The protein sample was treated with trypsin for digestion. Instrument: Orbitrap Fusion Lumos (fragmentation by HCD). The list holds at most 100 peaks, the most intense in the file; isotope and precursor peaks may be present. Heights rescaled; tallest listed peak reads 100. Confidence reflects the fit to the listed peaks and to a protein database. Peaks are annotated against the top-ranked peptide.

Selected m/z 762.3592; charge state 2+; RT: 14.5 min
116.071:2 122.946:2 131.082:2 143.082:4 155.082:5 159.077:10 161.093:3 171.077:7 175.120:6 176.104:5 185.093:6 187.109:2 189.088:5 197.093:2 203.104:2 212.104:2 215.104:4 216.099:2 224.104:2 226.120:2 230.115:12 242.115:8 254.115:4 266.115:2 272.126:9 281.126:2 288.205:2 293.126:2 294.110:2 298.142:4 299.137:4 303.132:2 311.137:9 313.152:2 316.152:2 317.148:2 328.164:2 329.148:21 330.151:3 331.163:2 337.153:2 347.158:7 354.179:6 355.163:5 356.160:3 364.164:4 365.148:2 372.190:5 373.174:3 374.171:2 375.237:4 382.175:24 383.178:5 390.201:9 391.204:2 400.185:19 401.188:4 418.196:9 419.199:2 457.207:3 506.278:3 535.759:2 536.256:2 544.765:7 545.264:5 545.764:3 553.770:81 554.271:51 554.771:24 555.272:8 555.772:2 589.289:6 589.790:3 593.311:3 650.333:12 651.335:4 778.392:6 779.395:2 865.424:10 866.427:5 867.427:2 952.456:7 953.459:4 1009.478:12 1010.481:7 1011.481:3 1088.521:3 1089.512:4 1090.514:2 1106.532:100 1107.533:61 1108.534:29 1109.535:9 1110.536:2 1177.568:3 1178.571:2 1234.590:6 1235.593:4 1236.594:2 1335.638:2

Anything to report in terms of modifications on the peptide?
No modification to report.

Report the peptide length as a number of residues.
Peptide length = 16 residues.

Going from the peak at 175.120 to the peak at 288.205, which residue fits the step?
The spacing comes out at 113.085. That corresponds to leucine or isoleucine (L/I), residue mass 113.084.

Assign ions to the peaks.
175.120 y(1); 288.205 y(2); 375.237 y(3); 506.278 y(4); 593.311 y(5); 650.333 y(6); 778.392 y(7); 865.424 y(8); 952.456 y(9); 1009.478 y(10); 1106.532 y(11); 553.770 y(11)^2; 1177.568 y(12); 589.289 y(12)^2; 1234.590 y(13); 1335.638 y(14); 189.088 b(2); 347.158 b(4); 418.196 b(5); 1088.521 y(11)-H2O; 1089.512 y(11)-NH3; 544.765 y(11)-H2O^2; 171.077 b(2)-H2O; 272.126 b(3)-H2O; 329.148 b(4)-H2O; 400.185 b(5)-H2O; 161.093 a(2); 390.201 a(5); 131.082 TG-CO internal; 155.082 PG internal; 159.077 TG internal; 185.093 TT-H2O internal; 203.104 TT internal; 212.104 TGA-H2O internal; 216.099 SQ internal; 224.104 PGS-H2O internal; 226.120 GAP internal; 230.115 TGA internal; 242.115 PGS internal; 303.132 SSQ internal; 313.152 APGS internal; 331.163 TTGA internal; 419.199 SMSI internal; 457.207 PGSSQ internal; 330.151 b(4)-H2O M+1; 391.204 a(5) M+1; 401.188 b(5)-H2O M+1; 545.264 y(11)-H2O^2 M+1; 545.764 y(11)-H2O^2 M+2; 554.271 y(11)^2 M+1; 554.771 y(11)^2 M+2; 555.272 y(11)^2 M+3; 589.790 y(12)^2 M+1; 651.335 y(6) M+1; 779.395 y(7) M+1; 866.427 y(8) M+1; 867.427 y(8) M+2; 953.459 y(9) M+1; 1010.481 y(10) M+1; 1011.481 y(10) M+2; 1090.514 y(11)-NH3 M+1; 1107.533 y(11) M+1; 1108.534 y(11) M+2; 1109.535 y(11) M+3; 1178.571 y(12) M+1; 1235.593 y(13) M+1; 1236.594 y(13) M+2

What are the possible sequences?
STTGAPGSSQGSMSIR [99%]

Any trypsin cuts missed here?
The peptide contains none.

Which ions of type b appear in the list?
b2, b4 and b5.

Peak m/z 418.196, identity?
m/z 418.196 corresponds to b(5), i.e. the first 5 residues (STTGA), charge 1+.